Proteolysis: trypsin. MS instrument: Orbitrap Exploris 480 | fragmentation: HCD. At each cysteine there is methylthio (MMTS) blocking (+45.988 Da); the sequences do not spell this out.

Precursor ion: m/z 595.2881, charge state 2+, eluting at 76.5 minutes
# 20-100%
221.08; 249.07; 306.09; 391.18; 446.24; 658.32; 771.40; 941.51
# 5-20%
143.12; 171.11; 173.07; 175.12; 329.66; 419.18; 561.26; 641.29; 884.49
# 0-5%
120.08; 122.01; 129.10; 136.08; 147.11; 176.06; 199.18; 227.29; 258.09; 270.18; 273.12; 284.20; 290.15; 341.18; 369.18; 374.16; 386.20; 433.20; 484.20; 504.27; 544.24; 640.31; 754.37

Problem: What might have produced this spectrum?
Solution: CVGILPDGVDR (0.99)

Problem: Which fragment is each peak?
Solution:
* 175.12 = y1
* 290.15 = y2
* 446.24 = y4
* 561.26 = y5
* 658.32 = y6
* 329.66 = y6^2+
* 771.40 = y7
* 386.20 = y7^2+
* 884.49 = y8
* 941.51 = y9
* 249.07 = b2
* 306.09 = b3
* 419.18 = b4
* 273.12 = y2-NH3
* 544.24 = y5-NH3
* 640.31 = y6-H2O
* 641.29 = y6-NH3
* 754.37 = y7-NH3
* 122.01 = a1
* 221.08 = a2
* 391.18 = a4
* 143.12 = GI-CO internal
* 171.11 = GI internal
* 270.18 = VGI internal
* 284.20 = GIL internal
* 369.18 = PDGV internal
* 484.20 = PDGVD internal

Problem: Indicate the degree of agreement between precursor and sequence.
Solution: Calculation gives m/z 595.2888, hence an error of -1.2 ppm.